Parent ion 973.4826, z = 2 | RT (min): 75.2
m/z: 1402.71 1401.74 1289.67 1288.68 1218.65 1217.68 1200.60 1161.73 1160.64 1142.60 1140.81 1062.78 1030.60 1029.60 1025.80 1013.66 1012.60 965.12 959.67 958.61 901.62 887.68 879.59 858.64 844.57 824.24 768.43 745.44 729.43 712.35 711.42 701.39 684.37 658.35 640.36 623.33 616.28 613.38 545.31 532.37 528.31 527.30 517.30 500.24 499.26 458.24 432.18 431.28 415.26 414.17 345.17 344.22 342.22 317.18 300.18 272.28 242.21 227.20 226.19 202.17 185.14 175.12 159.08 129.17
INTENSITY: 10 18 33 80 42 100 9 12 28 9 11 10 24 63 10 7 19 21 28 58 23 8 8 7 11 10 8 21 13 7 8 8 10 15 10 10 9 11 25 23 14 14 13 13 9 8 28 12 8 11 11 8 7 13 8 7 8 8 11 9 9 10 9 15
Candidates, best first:
1) SNDDLLAGMAGGVNVTNGIK: very high
Monoisotopic mass: 1944.9575 Da
Cleavages seen: 13 of 19
Protein match: Cytospin-A (Specc1l, Q2KN98)
Location: 54-73
Order not shown by the fragments: S1-N2, N14-V15, N17-K20
Assignments: 431.28 [y4], 532.37 [y5], 745.44 [y7], 844.57 [y8], 901.62 [y9], 958.61 [y10], 1029.60 [y11], 1160.64 [y12], 1217.68 [y13], 1288.68 [y14], 1401.74 [y15], 202.17 [b2], 432.18 [b4], 545.31 [b5], 658.35 [b6], 729.43 [b7], 129.17 [y1-H2O], 242.21 [y2-H2O], 613.38 [y6-H2O], 1012.60 [y11-NH3], 1142.60 [y12-H2O], 185.14 [b2-NH3], 414.17 [b4-H2O], 527.30 [b5-H2O], 640.36 [b6-H2O], 711.42 [b7-H2O], 768.43 [b8-H2O], 517.30 [a5], 300.18 [b3-NH3 or y3-NH3], 317.18 [b3 or y3], 701.39 [a7 or y15^2], 959.67 [y10 isotope], 1013.66 [y11-NH3 isotope], 1030.60 [y11 isotope], 1161.73 [y12 isotope], 1218.65 [y13 isotope], 1289.67 [y14 isotope], 1402.71 [y15 isotope]

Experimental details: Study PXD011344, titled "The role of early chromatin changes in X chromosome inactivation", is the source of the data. This one is from Mus musculus. Proteins were cut into peptides with trypsin. The instrument was Orbitrap Fusion, and the fragmentation method was HCD. Fragment m/z values are accurate only to about 0.5.